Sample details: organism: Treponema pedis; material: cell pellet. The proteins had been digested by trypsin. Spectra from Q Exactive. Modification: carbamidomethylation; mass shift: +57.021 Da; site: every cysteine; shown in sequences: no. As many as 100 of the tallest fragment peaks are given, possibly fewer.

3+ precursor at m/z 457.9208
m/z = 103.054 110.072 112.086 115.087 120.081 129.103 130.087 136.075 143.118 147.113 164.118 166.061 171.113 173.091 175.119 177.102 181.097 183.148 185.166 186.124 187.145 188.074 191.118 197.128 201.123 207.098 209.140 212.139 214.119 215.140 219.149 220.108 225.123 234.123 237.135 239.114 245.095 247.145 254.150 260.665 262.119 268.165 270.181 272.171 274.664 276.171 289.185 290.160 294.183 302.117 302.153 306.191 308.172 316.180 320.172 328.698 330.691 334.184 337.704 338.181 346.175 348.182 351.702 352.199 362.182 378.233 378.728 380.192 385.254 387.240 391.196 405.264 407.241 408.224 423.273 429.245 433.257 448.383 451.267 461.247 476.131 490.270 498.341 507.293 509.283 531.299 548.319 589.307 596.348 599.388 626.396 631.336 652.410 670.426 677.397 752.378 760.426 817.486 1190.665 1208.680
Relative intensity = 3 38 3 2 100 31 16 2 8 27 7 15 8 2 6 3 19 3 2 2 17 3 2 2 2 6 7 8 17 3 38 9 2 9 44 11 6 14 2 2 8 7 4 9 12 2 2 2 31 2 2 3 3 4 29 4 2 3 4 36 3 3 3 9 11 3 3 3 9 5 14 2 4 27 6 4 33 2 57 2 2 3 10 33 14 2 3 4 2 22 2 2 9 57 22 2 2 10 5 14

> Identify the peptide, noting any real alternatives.
VHTLPM[Oxidation]GLVNFK
Confidence: 99%

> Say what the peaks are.
110.072 -> Imm-H; 120.081 -> Imm-F; 129.103 -> y1-H2O; 130.087 -> y1-NH3; 143.118 -> internal GL-CO; 147.113 -> y1; 171.113 -> internal GL; 186.124 -> internal VN-CO; 187.145 -> internal TL-CO; 197.128 -> internal TL-H2O; 209.140 -> a2; 214.119 -> internal VN; 215.140 -> internal TL; 234.123 -> internal NF-CO; 237.135 -> b2; 239.114 -> internal HT; 245.095 -> internal PM[Oxidation]; 254.150 -> y4++; 262.119 -> internal NF; 270.181 -> internal GLV; 274.664 -> b5++; 276.171 -> y2-H2O; 294.183 -> y2; 302.117 -> internal PM[Oxidation]G; 320.172 -> b3-H2O; 330.691 -> y6-NH3++; 338.181 -> b3; 348.182 -> b6++; 352.199 -> internal HTL; 391.196 -> y3-NH3; 408.224 -> y3; 423.273 -> a4; 429.245 -> y8-CH4SO++; 433.257 -> b4-H2O; 451.267 -> b4; 461.247 -> y8++; 490.270 -> y4-NH3; 507.293 -> y4; 548.319 -> b5; 677.397 -> y6; 752.378 -> b7; 1208.680 -> y11-CH4SO

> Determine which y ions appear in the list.
y1, y2, y3, y4, y6 and y8.